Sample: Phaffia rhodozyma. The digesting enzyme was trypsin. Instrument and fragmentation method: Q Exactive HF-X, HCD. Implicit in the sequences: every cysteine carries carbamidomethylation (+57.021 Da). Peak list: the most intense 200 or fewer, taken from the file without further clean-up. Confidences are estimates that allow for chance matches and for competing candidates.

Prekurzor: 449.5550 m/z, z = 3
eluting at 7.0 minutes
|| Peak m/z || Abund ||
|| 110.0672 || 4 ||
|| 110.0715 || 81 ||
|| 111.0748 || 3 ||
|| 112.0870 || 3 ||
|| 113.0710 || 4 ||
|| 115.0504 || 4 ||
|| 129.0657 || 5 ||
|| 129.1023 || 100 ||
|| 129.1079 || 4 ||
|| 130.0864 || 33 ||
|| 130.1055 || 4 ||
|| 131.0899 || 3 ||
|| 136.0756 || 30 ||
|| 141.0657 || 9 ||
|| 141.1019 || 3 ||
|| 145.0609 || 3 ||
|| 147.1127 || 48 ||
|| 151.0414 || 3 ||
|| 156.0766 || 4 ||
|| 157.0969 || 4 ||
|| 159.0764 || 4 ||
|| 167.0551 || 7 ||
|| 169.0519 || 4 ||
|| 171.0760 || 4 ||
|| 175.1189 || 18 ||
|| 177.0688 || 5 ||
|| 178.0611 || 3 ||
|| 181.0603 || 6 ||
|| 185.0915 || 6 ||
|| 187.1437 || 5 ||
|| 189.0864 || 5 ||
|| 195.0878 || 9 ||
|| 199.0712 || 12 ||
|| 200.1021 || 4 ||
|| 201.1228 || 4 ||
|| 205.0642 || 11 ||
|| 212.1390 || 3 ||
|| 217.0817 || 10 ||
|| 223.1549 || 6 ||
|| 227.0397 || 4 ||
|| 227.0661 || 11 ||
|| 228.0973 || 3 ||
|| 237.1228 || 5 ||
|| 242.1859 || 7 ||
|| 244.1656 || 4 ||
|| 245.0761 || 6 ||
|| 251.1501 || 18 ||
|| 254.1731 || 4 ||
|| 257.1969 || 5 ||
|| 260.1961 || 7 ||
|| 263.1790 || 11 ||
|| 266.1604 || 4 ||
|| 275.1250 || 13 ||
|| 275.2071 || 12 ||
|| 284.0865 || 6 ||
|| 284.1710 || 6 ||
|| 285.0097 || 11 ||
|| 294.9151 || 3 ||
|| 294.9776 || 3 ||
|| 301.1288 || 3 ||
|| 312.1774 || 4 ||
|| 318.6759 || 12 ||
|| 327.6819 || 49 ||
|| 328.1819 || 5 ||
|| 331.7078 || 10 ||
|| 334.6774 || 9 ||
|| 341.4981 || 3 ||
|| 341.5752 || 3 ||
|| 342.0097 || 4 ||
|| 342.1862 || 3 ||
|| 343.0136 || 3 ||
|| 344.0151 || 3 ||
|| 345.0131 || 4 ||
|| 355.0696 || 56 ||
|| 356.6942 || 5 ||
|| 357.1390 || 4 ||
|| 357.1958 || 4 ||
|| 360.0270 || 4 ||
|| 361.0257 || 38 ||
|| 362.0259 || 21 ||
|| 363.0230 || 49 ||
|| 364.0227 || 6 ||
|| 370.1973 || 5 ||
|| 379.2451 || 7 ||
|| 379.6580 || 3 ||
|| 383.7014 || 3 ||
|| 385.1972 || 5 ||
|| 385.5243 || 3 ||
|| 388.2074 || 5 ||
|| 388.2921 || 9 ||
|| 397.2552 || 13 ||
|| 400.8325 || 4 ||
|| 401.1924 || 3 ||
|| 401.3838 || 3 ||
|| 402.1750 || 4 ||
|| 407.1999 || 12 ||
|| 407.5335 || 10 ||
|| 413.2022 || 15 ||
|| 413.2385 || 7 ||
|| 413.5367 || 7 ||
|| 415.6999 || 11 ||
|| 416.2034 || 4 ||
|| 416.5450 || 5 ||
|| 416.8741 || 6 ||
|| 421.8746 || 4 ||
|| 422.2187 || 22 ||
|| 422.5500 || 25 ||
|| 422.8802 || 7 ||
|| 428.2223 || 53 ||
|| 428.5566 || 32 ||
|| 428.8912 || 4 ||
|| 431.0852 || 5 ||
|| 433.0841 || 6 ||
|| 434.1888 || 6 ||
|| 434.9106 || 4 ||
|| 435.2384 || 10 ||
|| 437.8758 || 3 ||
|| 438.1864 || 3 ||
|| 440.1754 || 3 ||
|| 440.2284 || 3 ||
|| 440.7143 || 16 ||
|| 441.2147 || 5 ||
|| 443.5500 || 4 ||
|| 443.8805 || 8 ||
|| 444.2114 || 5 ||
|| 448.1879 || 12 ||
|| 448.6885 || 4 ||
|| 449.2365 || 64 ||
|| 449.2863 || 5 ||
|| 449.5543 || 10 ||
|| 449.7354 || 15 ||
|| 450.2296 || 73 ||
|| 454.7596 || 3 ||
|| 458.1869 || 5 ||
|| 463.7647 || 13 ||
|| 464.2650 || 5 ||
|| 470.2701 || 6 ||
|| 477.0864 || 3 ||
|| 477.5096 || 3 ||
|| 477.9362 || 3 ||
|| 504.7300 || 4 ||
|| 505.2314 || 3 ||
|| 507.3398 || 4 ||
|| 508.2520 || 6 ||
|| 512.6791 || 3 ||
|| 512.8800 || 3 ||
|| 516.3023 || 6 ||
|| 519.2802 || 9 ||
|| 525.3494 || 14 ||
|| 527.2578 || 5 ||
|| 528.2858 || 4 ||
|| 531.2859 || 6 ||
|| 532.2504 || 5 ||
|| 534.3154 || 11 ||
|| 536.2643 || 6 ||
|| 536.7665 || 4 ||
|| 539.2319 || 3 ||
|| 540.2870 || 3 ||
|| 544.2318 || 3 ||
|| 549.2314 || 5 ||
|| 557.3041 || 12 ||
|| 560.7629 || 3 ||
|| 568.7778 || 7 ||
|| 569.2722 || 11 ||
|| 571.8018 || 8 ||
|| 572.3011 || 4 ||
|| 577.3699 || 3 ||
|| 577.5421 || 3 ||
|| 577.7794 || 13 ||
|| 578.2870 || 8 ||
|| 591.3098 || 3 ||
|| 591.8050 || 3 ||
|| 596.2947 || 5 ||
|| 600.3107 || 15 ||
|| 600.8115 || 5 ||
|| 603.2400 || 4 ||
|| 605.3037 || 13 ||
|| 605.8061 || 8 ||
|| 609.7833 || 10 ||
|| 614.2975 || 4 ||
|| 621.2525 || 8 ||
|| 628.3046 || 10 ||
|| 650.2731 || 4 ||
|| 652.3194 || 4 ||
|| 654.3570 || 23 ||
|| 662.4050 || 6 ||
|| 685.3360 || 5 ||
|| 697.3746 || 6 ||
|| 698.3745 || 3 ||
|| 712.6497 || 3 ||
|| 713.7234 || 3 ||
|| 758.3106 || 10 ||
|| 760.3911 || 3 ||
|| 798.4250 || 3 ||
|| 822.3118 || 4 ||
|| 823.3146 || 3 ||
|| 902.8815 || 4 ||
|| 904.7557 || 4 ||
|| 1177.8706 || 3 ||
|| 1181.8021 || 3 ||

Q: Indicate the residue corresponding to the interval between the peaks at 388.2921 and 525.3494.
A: With a residue mass of 137.0589, histidine (H) matches the gap of 137.0573.

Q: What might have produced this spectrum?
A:
1. M(ox)GSETYHHLKK - 0.99

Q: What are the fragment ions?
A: [(147.1127, "y(1)"), (275.2071, "y(2)"), (388.2921, "y(3)"), (525.3494, "y(4)"), (263.1790, "y(4)²⁺"), (662.4050, "y(5)"), (331.7078, "y(5)²⁺"), (413.2385, "y(6)²⁺"), (463.7647, "y(7)²⁺"), (528.2858, "y(8)²⁺"), (571.8018, "y(9)²⁺"), (600.3107, "y(10)²⁺"), (205.0642, "b(2)"), (822.3118, "b(7)"), (129.1023, "y(1)-H2O"), (130.0864, "y(1)-NH3"), (257.1969, "y(2)-H2O"), (507.3398, "y(4)-H2O"), (454.7596, "y(7)-H2O²⁺"), (519.2802, "y(8)-H2O²⁺"), (591.3098, "y(10)-H2O²⁺"), (141.0657, "b(2)-CH4SO"), (228.0973, "b(3)-CH4SO"), (357.1390, "b(4)-CH4SO"), (458.1869, "b(5)-CH4SO"), (621.2525, "b(6)-CH4SO"), (758.3106, "b(7)-CH4SO"), (177.0688, "a(2)"), (428.2223, "precursor-CH4SO³⁺"), (443.5500, "precursor-H2O³⁺"), (443.8805, "precursor-NH3³⁺"), (449.5543, "precursor³⁺"), (379.2451, "internal HLK"), (388.2074, "internal HHL"), (402.1750, "internal TYH"), (438.1864, "internal YHH"), (516.3023, "internal HHLK"), (539.2319, "internal TYHH"), (110.0715, "H immonium"), (136.0756, "Y immonium"), (111.0748, "H immonium isotope"), (130.1055, "y(1)-H2O isotope"), (131.0899, "y(1)-NH3 isotope"), (428.5566, "precursor-CH4SO³⁺ isotope"), (428.8912, "precursor-CH4SO³⁺ 2nd isotope"), (444.2114, "precursor-NH3³⁺ isotope"), (464.2650, "y(7)²⁺ isotope"), (572.3011, "y(9)²⁺ isotope"), (600.8115, "y(10)²⁺ isotope"), (823.3146, "b(7) isotope")]

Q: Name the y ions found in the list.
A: y1, y2, y3, y4, y5, y6, y7, y8, y9 and y10.

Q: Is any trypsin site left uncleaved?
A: Uncut after K10; total 1.

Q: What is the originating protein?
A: phosphopyruvate hydratase (A0A0F7SMS0), residues 185 to 195.

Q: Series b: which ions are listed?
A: b2 and b7.